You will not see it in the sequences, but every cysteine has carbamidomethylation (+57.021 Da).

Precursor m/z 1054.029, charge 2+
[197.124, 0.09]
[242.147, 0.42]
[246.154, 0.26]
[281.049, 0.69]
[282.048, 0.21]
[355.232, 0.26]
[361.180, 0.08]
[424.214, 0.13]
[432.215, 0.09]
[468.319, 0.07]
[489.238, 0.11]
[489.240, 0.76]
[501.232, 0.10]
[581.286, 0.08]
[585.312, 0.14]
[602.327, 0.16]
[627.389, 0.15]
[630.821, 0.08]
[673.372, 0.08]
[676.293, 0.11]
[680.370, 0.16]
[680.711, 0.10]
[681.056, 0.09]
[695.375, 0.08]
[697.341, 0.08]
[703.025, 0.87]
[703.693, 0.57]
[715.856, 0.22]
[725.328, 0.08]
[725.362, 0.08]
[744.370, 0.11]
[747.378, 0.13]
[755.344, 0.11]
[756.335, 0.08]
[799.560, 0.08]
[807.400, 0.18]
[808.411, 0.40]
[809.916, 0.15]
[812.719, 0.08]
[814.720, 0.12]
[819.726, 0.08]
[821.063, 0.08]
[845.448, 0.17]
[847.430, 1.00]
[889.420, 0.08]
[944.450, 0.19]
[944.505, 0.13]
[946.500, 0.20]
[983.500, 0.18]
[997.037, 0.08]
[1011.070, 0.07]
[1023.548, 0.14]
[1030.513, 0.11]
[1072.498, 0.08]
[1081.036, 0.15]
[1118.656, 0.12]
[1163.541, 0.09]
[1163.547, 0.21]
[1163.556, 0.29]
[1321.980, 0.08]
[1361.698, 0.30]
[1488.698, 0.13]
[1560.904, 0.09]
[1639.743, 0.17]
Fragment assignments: 246.154 = y2, 361.180 = y3, 432.215 = y4, 489.240 = y5, 602.327 = y6, 847.430 = y9, 946.500 = y10, 1163.547 = y12, 1639.743 = y16, 242.147 = b2, 355.232 = b3, 468.319 = b4, 845.448 = b7, 944.505 = b8, 1361.698 = b12, 680.370 = b6-H2O, 983.500 = b9-H2O, 1488.698 = b14-NH3
Proposed peptide: IQLIDDFVGCVTSGLGADAR
Confidence: 0.99
Mods: only the fixed ones
Molecular formula: C90H147N25O31S
Intensity explained: 39%
Protein match: Proteasome subunit alpha (psmA, A0A1N5SMB3)
Protein positions: 67-86
Organism: Cuniculiplasma divulgatum
Order not fixed by the main ion series: I1-Q2, D5-F7, G9-C10, S13-G14, A19-R20

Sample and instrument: The origin of the sample is Cuniculiplasma divulgatum. Conditions of this sample: strain: S5 (JCM 30642T); material: cells; medium: modified DSMZ medium 88. The peptides result from digestion with trypsin.